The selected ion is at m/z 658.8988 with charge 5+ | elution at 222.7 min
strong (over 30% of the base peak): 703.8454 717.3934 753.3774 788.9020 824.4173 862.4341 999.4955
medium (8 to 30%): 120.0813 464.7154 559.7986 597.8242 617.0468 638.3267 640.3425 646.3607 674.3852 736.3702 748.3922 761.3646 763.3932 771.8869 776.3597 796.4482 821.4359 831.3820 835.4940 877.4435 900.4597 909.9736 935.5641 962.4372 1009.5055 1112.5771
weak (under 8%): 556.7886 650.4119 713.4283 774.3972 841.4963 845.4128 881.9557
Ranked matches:
#1 TQM[Oxidation]AM[Oxidation]MEMGTEAEAVAAVMYLHNHELHGR (confidence 20%)
#2 TQM[Oxidation]AMM[Oxidation]EMGTEAEAVAAVMYLHNHELHGR (confidence 20%)
#3 TQM[Oxidation]AMMEM[Oxidation]GTEAEAVAAVMYLHNHELHGR (confidence 20%)
#4 TQMAM[Oxidation]M[Oxidation]EMGTEAEAVAAVMYLHNHELHGR (confidence 10%)
#5 none of these (confidence 30%)
Positional isomers that this scan does not fully resolve.
Observed mass: 3289.458 Da
Assignments under the best match:
556.7886 → y9(2+)
638.3267 → y10(2+)
703.8454 → y11(2+)
748.3922 → y6
753.3774 → y12(2+)
788.9020 → y13(2+)
824.4173 → y14(2+)
845.4128 → y7-NH3
862.4341 → y7
900.4597 → y16-H2O(2+)
999.4955 → y8
1009.5055 → y18(2+)
1112.5771 → y9

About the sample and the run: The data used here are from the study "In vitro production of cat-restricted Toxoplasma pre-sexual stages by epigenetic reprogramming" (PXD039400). The study's record names Homo sapiens and Toxoplasma gondii RH. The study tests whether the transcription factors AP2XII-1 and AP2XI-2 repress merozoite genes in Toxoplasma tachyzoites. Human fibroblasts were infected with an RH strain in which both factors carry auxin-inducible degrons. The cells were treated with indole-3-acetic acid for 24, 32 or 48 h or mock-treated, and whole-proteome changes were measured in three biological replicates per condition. Recorded for this sample: strain: RH AP2XII-1 mAID / AP2XI-2 mAID; material: infected human foreskin fibroblast cells; genotype: AP2XII-1 and AP2XI-2 conditional double knockdown (auxin-inducible degron); treatment: indole-3-acetic acid (AP2 depletion); time: 48 h; medium: DMEM with 10% fetal bovine serum. Digestion of the proteins employed trypsin. Tandem mass spectra were obtained on Q Exactive HF.